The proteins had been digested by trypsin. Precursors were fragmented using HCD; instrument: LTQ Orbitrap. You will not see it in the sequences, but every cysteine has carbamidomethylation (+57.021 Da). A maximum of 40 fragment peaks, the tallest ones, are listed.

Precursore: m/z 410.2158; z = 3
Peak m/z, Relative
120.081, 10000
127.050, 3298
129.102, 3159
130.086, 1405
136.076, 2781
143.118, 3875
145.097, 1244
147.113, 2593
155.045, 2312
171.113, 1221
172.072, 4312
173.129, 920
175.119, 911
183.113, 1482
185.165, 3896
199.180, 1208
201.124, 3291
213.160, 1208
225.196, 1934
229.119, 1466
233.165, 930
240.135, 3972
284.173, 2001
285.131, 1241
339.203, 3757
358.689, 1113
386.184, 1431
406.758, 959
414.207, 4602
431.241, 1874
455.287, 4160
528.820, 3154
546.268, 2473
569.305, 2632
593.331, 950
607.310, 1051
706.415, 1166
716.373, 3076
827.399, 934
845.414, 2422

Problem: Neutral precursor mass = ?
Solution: The value is 1227.626 Da, the product of (m/z − 1.00728) and 3.

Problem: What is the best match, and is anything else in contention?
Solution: GNLVEGLDFHK (confidence 99%)

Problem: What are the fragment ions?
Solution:
120.081,imm(F)
129.102,y1-H2O
130.086,y1-NH3
143.118,int GL-CO
147.113,y1
155.045,b2-NH3
171.113,int GL
172.072,b2
185.165,int LV-CO
201.124,int VE-CO
213.160,int LV
229.119,int VE
284.173,y2
358.689,y6 2+
431.241,y3
546.268,y4
716.373,y6
827.399,y7-H2O
845.414,y7

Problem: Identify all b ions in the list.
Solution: b2.

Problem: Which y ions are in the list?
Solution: y1, y2, y3, y4, y6 and y7.

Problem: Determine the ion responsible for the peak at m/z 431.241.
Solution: The annotation at m/z 431.241 is y3, which stands for the last 3 residues (FHK), charge 1+.

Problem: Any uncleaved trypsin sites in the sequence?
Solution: The peptide contains none.